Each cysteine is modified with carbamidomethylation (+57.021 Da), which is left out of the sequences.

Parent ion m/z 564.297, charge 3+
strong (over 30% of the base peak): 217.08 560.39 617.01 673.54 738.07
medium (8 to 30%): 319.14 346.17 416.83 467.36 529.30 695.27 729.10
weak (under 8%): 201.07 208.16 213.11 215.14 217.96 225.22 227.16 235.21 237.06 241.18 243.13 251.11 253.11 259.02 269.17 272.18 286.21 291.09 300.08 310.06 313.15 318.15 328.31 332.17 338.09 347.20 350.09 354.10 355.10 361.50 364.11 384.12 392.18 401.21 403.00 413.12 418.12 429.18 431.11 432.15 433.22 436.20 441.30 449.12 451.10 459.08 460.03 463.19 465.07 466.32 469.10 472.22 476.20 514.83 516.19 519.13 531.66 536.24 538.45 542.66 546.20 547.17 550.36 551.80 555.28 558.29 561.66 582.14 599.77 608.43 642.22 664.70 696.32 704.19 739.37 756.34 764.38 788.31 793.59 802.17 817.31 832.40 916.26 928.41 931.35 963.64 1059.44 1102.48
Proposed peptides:
#1 SEELIGEVLREFNR: secure, 99%
Monoisotopic mass: 1689.8686 Da
Share of listed intensity explained: 60%
Backbone bonds with an ion: 6 of 13
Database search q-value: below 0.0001
From protein: Aldo-keto reductase IolS (iolS, P46336)
Residues whose order the peaks leave open: S1-E2, G6-E7, V8-E11, F12-R14
Fragment annotation: {"b2": 217.08, "b3": 346.17, "y3": 436.20, "y7^2": 467.36, "y13-H2O^3": 529.30, "y9^2": 560.39, "y10^2": 617.01, "y11^2": 673.54, "y12-H2O^2": 729.10, "y12^2": 738.07}

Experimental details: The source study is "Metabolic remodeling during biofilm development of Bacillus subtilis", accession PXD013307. Organism(s): Bacillus subtilis subsp. subtilis NCIB 3610 = ATCC 6051 = DSM 10. The digesting enzyme was trypsin. Fragmentation | HCD. Low-resolution MS/MS; allow 0.5 m/z on fragment masses.